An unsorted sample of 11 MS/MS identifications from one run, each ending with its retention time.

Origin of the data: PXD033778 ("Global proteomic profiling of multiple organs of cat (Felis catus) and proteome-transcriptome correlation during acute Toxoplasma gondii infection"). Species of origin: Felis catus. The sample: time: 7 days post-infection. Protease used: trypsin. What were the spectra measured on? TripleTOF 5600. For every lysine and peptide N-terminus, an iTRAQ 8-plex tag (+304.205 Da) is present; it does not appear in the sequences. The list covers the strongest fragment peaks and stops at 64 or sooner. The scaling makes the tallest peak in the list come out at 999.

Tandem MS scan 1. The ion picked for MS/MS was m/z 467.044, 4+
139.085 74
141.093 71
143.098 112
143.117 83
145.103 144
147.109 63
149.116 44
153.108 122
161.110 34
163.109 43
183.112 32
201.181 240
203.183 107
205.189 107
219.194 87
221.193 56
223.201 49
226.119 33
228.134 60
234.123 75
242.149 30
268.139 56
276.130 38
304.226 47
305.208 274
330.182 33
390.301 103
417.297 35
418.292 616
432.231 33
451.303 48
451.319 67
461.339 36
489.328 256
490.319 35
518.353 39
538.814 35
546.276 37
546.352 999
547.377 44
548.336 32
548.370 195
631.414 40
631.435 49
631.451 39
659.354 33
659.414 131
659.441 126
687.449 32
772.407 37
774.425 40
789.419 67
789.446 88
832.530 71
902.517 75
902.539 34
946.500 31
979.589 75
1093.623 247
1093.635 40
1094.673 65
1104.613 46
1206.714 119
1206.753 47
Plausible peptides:
1. LAGIINFQRPK | 99%
Marked peaks:
  228.134 int. IN
  242.149 int. AGI
  276.130 int. FQ
  305.208 cleaved tag
  390.301 a1
  418.292 b1
  432.231 int. FQR
  451.319 y1
  461.339 a2
  489.328 b2
  518.353 a3
  538.814 y6-NH3²⁺
  546.276 int. NFQR
  546.352 b3
  548.370 y2
  659.414 b9²⁺
  659.441 b4
  687.449 y3-NH3
  832.530 y4
  979.589 y5
  1093.635 y6
  1206.714 y7
tR = 31.7 min

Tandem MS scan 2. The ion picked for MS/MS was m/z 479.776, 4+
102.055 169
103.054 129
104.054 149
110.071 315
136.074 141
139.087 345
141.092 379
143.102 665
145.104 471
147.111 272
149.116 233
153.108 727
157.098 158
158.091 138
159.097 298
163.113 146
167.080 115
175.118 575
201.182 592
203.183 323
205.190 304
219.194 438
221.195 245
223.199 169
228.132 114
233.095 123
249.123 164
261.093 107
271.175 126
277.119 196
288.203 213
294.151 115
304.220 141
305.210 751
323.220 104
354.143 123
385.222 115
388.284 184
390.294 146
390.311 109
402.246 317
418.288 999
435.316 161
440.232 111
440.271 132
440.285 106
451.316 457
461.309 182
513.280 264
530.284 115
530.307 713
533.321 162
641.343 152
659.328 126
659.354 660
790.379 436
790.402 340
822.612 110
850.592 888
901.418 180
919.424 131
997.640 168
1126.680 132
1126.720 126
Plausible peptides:
1. IKFEMEQNLR | 99%
Marked peaks:
  102.055 E immonium
  104.054 M immonium
  158.091 y1-NH3
  175.118 y1
  271.175 y2-NH3
  288.203 y2
  305.210 cleaved tag
  385.222 y3-NH3
  390.294 a1
  402.246 y3
  418.288 b1
  513.280 y4-NH3
  530.307 y4
  641.343 y5-H2O
  659.354 y5
  790.379 y6
  822.612 a2
  850.592 b2
  901.418 y7-H2O
  919.424 y7
  1126.720 b4
tR = 27.8 min

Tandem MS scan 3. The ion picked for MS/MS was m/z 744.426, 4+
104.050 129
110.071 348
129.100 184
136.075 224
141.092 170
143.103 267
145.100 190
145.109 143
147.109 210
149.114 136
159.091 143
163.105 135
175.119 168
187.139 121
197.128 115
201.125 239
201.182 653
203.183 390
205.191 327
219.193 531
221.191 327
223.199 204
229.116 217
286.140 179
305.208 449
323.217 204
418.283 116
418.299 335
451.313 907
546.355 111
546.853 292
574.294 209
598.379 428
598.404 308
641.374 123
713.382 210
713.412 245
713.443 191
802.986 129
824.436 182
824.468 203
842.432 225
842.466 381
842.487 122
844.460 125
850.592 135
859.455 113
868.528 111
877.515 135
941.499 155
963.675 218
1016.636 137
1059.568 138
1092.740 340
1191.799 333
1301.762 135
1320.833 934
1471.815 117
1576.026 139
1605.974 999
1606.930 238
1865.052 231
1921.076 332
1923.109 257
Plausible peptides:
1. LKLEVELGNMQGLVEDFK | 99%
Marked peaks:
  104.050 M immonium
  418.299 b1
  451.313 y1
  598.379 y2
  713.412 y3
  802.986 b9²⁺
  824.436 y4-H2O
  842.466 y4
  850.592 b2
  868.528 b10²⁺
  963.675 b3
  1092.740 b4
  1191.799 b5
  1320.833 b6
  1921.076 b12
tR = 42.3 min

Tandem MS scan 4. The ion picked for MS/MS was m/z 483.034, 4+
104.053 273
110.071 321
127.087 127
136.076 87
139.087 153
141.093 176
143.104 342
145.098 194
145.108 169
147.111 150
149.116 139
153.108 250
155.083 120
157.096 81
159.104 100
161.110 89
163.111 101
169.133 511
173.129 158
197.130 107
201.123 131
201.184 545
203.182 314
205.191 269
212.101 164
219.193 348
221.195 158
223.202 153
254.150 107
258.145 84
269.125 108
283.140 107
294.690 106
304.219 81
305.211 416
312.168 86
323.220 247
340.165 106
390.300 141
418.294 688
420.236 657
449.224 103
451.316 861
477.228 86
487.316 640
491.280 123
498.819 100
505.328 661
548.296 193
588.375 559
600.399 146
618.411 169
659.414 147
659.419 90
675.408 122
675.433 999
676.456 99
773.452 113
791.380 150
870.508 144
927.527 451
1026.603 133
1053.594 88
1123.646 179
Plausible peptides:
1. ISLGMPVGPNAHK | 99%
Marked peaks:
  104.053 M immonium
  110.071 H immonium
  127.087 int. GP-CO
  155.083 int. GP
  157.096 int. VG
  173.129 int. SL-CO
  201.123 int. SL
  212.101 int. PN
  254.150 int. PVG
  258.145 int. SLG
  269.125 int. GPN
  283.140 int. PNA
  294.690 y2²⁺
  305.211 cleaved tag
  390.300 a1
  418.294 b1
  451.316 y1
  487.316 b2-H2O
  505.328 b2
  588.375 y2
  600.399 b3-H2O
  618.411 b3
  659.414 y3
  675.433 b4
  773.452 y4
  870.508 y5
  927.527 y6
  1026.603 y7
  1123.646 y8
tR = 25.7 min

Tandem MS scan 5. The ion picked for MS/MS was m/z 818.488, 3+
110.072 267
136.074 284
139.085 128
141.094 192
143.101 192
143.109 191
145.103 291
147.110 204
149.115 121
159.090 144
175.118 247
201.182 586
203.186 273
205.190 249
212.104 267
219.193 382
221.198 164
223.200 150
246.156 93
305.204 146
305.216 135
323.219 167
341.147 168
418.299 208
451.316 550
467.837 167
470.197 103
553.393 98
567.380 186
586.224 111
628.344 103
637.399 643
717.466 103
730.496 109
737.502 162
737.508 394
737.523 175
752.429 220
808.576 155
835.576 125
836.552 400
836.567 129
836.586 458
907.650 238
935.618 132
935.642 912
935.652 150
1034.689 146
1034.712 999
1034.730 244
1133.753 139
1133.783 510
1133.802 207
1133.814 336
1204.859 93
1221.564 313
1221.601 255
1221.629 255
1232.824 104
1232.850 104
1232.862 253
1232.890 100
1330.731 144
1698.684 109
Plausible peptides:
1. KVVVVVPNEEDWK | 99%
Marked peaks:
  159.090 W immonium
  341.147 int. PNE
  451.316 y1
  637.399 y2
  737.508 b1
  752.429 y3
  808.576 a2
  836.586 b2
  907.650 a3
  935.652 b3
  1034.712 b4
  1133.783 b5
  1204.859 a6
  1221.601 y7
  1232.850 b6
tR = 28.1 min

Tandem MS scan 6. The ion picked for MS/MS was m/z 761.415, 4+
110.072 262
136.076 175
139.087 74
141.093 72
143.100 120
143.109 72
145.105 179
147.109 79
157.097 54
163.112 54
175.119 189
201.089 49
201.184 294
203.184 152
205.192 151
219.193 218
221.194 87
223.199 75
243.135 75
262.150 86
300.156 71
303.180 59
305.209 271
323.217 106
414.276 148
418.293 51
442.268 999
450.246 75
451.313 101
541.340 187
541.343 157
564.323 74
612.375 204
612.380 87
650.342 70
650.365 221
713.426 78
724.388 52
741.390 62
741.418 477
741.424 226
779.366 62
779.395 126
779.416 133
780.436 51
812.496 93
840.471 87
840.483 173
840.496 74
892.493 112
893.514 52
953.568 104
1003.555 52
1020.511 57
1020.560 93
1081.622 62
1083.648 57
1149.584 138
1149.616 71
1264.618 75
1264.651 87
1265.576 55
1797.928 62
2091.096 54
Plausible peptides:
1. HVAEVLEYTKDEQLESLFQR | 99%
Marked peaks:
  110.072 H immonium
  136.076 Y immonium
  175.119 y1
  201.089 int. AE
  243.135 int. LE
  300.156 int. VAE
  303.180 y2
  414.276 a1
  442.268 b1
  450.246 y3
  541.340 b2
  612.375 b3
  650.365 y5
  713.426 a4
  741.418 b4
  779.395 y6
  812.496 a5
  840.483 b5
  892.493 y7
  953.568 b6
  1003.555 b12-NH3²⁺
  1020.560 y8
  1149.584 y9
  1264.618 y10
tR = 36.7 min

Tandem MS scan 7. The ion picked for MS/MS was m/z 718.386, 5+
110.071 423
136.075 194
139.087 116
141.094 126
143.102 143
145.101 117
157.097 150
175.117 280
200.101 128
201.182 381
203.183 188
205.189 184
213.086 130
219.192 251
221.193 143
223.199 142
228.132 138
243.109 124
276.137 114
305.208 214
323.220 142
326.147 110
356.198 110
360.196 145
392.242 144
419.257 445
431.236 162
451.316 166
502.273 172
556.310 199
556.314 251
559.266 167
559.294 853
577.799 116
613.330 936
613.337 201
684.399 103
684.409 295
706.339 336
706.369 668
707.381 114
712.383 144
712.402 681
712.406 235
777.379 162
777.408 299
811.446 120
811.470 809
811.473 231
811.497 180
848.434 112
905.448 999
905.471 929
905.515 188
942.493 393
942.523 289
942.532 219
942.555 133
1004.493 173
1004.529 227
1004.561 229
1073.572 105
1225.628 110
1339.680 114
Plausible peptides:
1. NHGVVMPDANKENTLNQLVGAAFGAAGQR | 99%
Marked peaks:
  110.071 H immonium
  157.097 int. GV
  175.117 y1
  200.101 int. GAA
  213.086 int. PD
  243.109 int. NQ
  360.196 y3
  419.257 b1
  431.236 y4
  502.273 y5
  556.314 b2
  559.294 y6
  577.799 b8²⁺
  613.330 b9²⁺
  613.337 b3
  684.409 a4
  706.369 y7
  712.406 b4
  777.408 y8
  811.473 b5
  848.434 y9
  905.448 y10
  942.493 b12-NH3²⁺
  942.523 b6
  1004.529 y11
  1225.628 b9
  1339.680 b10
tR = 36.9 min

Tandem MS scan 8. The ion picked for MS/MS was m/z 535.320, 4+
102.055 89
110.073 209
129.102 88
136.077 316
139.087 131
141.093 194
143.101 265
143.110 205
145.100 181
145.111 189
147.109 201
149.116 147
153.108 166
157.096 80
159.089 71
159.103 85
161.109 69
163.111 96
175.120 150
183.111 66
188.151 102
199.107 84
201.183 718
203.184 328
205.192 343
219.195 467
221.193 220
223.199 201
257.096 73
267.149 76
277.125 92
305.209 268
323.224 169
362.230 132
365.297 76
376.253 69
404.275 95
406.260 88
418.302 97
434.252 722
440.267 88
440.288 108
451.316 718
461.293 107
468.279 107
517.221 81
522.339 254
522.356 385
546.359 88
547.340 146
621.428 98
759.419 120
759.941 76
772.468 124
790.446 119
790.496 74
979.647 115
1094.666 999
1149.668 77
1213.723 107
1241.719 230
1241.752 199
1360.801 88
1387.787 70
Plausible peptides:
1. EIKDFFEVAK | 99%
Marked peaks:
  102.055 E immonium
  406.260 a1
  434.252 b1
  440.267 y5-H2O²⁺
  451.316 y1
  522.356 y2
  547.340 b2
  621.428 y3
  759.419 b7²⁺
  979.647 b3
  1094.666 b4
  1241.719 b5
tR = 32.2 min

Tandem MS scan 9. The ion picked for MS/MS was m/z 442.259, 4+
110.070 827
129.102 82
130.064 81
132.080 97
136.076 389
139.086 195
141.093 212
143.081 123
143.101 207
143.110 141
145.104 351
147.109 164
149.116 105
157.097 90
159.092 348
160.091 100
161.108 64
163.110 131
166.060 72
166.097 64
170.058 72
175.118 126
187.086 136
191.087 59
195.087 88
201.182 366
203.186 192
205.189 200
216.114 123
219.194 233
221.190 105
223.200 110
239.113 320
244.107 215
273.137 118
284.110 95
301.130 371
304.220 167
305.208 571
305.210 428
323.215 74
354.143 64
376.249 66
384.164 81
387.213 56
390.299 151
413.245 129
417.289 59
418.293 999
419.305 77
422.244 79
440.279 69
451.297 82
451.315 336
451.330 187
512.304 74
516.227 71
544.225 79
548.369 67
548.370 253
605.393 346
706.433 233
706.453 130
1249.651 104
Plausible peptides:
1. IVGWYHTGPK | 99%
Marked peaks:
  110.070 H immonium
  136.076 Y immonium
  159.092 W immonium
  305.210 cleaved tag
  390.299 a1
  413.245 y5-H2O²⁺
  418.293 b1
  422.244 y5²⁺
  451.315 y1
  544.225 int. GWYH
  548.370 y2
  605.393 y3
  706.433 y4
  1249.651 y8
tR = 26.1 min

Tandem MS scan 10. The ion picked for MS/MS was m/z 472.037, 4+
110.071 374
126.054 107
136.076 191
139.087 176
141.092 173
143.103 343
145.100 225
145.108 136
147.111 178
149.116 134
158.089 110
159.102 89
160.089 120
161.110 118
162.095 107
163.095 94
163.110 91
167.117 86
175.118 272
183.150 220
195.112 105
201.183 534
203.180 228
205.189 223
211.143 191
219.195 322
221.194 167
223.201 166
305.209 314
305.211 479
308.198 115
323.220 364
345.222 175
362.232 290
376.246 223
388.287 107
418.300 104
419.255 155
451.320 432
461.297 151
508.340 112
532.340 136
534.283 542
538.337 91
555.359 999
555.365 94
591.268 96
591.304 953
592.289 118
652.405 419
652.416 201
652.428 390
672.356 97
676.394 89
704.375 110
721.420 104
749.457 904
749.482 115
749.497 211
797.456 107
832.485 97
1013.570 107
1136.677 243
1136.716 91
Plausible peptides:
1. GGDGIKPPPIIGR | 90%
Marked peaks:
  158.089 y1-NH3
  175.118 y1
  305.211 cleaved tag
  345.222 y3
  362.232 b1
  419.255 b2
  534.283 b3
  538.337 y5-NH3
  555.359 y5
  591.304 b4
  652.416 y6
  704.375 b5
  749.457 y7
  1136.677 b6
tR = 23.3 min

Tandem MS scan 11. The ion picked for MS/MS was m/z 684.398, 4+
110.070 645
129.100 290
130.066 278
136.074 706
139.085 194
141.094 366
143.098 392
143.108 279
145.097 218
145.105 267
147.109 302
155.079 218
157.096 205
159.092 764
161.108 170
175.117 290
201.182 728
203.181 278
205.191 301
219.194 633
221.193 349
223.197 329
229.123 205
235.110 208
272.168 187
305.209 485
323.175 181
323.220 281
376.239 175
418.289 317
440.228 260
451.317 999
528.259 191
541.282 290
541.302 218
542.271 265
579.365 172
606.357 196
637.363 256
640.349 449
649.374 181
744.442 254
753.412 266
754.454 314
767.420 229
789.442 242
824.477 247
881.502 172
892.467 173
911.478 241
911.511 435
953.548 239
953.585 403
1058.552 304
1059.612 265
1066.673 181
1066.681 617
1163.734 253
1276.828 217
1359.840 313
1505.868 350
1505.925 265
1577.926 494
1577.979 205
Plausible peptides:
1. TKDLPITEAVFSALVTGHAR | 99%
Marked peaks:
  110.070 H immonium
  175.117 y1
  305.209 cleaved tag
  440.228 y4
  541.282 y5
  640.349 y6
  824.477 y8
  911.511 y9
  953.585 b3
  1066.673 b4
  1163.734 b5
  1276.828 b6
  1359.840 b7-H2O
  1577.926 b9
tR = 39.2 min